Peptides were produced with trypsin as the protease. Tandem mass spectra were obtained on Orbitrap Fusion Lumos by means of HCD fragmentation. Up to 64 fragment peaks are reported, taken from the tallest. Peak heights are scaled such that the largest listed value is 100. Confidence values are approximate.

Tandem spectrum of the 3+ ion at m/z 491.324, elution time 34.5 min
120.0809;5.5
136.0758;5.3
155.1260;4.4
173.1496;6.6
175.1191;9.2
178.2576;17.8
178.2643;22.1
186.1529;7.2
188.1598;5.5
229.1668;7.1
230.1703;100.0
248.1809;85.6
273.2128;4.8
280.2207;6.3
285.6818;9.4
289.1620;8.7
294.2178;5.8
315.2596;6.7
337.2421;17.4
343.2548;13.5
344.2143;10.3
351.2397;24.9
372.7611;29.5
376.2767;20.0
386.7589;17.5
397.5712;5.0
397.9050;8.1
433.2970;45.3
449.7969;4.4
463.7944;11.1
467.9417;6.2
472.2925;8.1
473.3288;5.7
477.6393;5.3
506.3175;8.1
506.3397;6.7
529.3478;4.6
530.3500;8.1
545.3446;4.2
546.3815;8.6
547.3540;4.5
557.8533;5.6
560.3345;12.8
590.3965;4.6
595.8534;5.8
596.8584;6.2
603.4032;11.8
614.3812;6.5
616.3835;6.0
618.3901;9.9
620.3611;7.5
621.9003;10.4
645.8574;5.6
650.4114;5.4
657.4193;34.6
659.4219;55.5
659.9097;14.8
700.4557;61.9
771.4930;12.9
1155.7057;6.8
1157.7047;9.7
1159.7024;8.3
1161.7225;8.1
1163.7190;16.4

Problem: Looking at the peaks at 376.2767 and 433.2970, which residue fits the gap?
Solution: Spacing 57.0203 -> glycine (G), residue mass 57.0215.

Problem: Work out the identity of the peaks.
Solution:
376.2767: y(1)
433.2970: y(2)
546.3815: y(3)
603.4032: y(4)
700.4557: y(5)
771.4930: y(6)
344.2143: b(1)
351.2397: b(2)(2+)
386.7589: b(3)(2+)
463.7944: b(5)(2+)
230.1703: whole tag

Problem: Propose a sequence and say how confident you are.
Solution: [TMT6plex]-NK[TMT6plex]APGLGK[TMT6plex] - 99%

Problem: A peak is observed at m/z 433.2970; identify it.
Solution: That's y(2) at m/z 433.2970, in other words the last 2 residues (GK), charge 1+.